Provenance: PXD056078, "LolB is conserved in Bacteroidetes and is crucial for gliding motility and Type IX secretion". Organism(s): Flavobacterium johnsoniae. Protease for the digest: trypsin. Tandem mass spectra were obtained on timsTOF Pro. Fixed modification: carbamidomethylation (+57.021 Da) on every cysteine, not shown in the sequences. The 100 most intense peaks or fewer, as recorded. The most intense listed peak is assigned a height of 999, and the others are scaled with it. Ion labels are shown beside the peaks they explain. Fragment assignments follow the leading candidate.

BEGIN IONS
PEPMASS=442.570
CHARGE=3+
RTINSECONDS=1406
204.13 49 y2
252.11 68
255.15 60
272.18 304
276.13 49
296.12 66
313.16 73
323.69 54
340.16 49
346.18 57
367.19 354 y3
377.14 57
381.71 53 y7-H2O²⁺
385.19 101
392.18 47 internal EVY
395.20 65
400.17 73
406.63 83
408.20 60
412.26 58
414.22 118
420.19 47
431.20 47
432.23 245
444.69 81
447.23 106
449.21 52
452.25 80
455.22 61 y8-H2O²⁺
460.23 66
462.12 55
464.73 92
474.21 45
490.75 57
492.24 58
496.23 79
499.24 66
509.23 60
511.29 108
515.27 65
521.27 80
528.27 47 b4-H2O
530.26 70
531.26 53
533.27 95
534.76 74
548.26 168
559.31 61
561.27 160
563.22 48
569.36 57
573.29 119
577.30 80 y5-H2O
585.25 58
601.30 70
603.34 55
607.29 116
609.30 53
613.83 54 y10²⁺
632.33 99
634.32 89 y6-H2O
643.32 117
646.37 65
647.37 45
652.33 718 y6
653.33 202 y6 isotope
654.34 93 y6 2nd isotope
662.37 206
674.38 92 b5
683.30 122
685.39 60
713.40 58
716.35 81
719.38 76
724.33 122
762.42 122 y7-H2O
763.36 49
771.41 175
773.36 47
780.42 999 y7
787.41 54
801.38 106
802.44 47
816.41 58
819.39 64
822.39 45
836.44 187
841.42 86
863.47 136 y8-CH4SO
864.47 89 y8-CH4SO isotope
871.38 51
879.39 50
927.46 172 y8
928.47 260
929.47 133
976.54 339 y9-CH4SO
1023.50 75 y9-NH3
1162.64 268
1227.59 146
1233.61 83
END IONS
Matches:
* VWIM[+15.9949]KGEVYGK, very high, 99%
Theoretical neutral mass: 1324.6849 Da
Source protein: Small ribosomal subunit protein uS3 (rpsC, A5FMZ4)
Protein positions: 199-209
Species: Flavobacterium johnsoniae